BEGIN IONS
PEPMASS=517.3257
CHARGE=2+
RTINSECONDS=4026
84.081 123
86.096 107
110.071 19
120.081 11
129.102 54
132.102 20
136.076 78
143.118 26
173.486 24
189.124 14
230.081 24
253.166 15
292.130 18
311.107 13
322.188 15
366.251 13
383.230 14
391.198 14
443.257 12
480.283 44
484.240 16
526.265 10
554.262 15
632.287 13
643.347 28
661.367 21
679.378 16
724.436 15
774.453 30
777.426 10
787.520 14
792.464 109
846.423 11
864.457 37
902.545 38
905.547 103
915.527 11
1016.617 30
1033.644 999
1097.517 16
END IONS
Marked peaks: imm. K-NH3 (84.081) | imm. L/I (86.096) | y1 (132.102) | imm. Y (136.076) | y5-H2O (661.367) | y5 (679.378) | y6-H2O (774.453) | b6 (787.520) | y6 (792.464) | b7 (902.545) | y7 (905.547) | precursor (1033.644)
Plausible peptides: {"KLLRIYDL": 0.99}
PTMs: none; Monoisotopic mass: 1032.6332 Da; Share of listed intensity explained: 75%; Bonds covered: 5 of 7; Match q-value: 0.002; Organism: Homo sapiens; Measured neutral mass: 1032.637 Da; Residues whose order the peaks leave open: R4-Y6

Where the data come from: This one is from Homo sapiens. Sample details: run type: fraction series; strain: SK-N-MC expressing HLA-A*02:01; material: cells; health: Ewing sarcoma; treatment: untreated; extract: HLA class I peptides (bb7.2 immunoprecipitation); fraction: 7. Take into account that no protease digestion was applied to these peptides. Acquired on Orbitrap Fusion.